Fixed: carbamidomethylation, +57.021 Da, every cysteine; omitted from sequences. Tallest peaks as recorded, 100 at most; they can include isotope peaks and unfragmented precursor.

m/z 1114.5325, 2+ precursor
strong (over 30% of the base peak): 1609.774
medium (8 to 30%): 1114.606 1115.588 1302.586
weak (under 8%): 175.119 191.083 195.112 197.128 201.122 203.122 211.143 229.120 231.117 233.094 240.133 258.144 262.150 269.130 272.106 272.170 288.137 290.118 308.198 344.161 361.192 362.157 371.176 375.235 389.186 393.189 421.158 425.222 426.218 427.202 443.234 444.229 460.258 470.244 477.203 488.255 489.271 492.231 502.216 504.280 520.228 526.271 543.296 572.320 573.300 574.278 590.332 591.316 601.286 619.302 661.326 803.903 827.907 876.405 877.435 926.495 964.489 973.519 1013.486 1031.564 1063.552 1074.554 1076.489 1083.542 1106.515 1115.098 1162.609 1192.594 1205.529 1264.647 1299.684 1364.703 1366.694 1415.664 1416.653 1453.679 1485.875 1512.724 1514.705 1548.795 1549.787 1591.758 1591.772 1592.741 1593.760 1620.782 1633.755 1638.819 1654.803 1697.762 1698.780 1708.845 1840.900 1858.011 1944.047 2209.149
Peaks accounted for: y1 = 175.119; y2 = 262.150; y3 = 375.235; y4 = 504.280; y7 = 876.405; y9 = 1076.489; y10 = 1205.529; y11 = 1302.586; y12 = 1415.664; y13 = 1512.724; y15 = 1708.845; b2 = 231.117; b3 = 288.137; b4 = 389.186; b5 = 520.228; b6 = 619.302; b9 = 926.495; b15 = 1609.774; y14-H2O = 1591.772; b4-H2O = 371.176; b5-H2O = 502.216; b6-H2O = 601.286; b15-H2O = 1591.758; b15-NH3 = 1592.741; a2 = 203.122; a4 = 361.192; a5 = 492.231; PP internal = 195.112; VP internal = 197.128; LS internal = 201.122; PL internal = 211.143; TM internal = 233.094; VGT-H2O internal = 240.133; VGT internal = 258.144; GTM-H2O internal = 272.106; GTM internal = 290.118; PPL internal = 308.198; MVPP internal = 425.222
Hits:
#1 MVGTMVPPLPEAEQEDELSR: secure, 99%
Modified residues: none
Mass error: +0.2 ppm
Share of listed intensity explained: 66%
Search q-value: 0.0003
Organism: Streptomyces rimosus
Neutral mass: 2227.050 Da
Stretches of unproven order: M1-V2, A12-E13, Q14-E15

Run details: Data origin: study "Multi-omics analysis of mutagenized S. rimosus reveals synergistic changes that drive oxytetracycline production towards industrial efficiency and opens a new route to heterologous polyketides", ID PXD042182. The analysed material came from Streptomyces rimosus subsp. rimosus. The enzyme used for digestion was trypsin. Instrument used: Q Exactive HF. Fragment m/z values are singly charged equivalents where a charge could be assigned, and as recorded otherwise.